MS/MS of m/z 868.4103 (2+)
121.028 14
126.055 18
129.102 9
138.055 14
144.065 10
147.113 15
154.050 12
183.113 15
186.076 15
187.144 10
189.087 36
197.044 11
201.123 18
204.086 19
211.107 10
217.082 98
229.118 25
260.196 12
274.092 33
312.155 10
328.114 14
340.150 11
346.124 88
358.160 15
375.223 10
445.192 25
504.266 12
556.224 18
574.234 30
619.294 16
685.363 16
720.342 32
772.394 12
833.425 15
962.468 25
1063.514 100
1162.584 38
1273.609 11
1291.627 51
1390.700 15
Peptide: SEEVEVTELTDEDLK
How sure: almost certain
Chemical formula: C72H118N16O33; Mass error: +0.8 ppm; Share of listed intensity explained: 80%; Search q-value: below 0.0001; Protein match: Thymopoietin b (tmpob, A0A8C4IPR0); Observed mass: 1734.806 Da; Order not fixed by the main ion series: S1-E2
What each peak is:
y9: 1063.51
b2: 217.08
b3: 346.12
y11: 1291.63
y10: 1162.58
a2: 189.09
y6: 720.34
b5: 574.23
EV internal: 229.12
y8: 962.47
b4: 445.19
VT internal: 201.12
b5-H2O: 556.22
y5: 619.29
y1: 147.11
y7: 833.43
VT-H2O internal: 183.11
EEV internal: 358.16
y12: 1390.70
b3-H2O: 328.11
y4: 504.27
y2: 260.20
y11-H2O: 1273.61
EEV-H2O internal: 340.15
y3: 375.22
EV-H2O internal: 211.11
y1-H2O: 129.10

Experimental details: Sample organism: Dicentrarchus labrax. Recorded for this sample: material: liver; time: 85 days of feeding. Proteolysis was carried out with trypsin. For these measurements the instrument was Q Exactive.